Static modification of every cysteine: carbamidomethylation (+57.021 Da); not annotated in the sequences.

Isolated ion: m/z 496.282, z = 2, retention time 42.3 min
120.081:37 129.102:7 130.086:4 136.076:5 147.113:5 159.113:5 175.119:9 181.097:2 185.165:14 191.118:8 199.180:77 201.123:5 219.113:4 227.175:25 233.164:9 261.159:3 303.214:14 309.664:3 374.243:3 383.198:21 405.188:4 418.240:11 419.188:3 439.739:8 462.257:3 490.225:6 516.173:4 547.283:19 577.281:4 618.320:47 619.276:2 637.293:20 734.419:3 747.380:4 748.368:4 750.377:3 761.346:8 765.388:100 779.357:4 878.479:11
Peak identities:
- y6, 765.39
- a2, 199.18
- y5, 618.32
- F immonium, 120.08
- b2, 227.18
- y6^2, 383.20
- y4, 547.28
- y2, 303.21
- y3, 418.24
- y7, 878.48
- internal LF-CO, 233.16
- internal FA-CO, 191.12
- y7^2, 439.74
- y1-H2O, 129.10
- y1, 147.11
- internal FA, 219.11
- y1-NH3, 130.09
- y6-NH3, 748.37
- y6-H2O, 747.38
- b3, 374.24
- y5^2, 309.66
- internal LF, 261.16
Candidate peptides:
1. LLFAEDRK 99%
Explained intensity: 80%; Cleavages seen: 7 of 7; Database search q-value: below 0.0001; Precursor neutral mass: 990.549 Da; Residues whose order the peaks leave open: none

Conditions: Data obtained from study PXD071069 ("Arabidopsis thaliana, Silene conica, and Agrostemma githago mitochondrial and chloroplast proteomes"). The protease used was trypsin. The mass spectrometer used was Q Exactive HF, with HCD as the fragmentation method.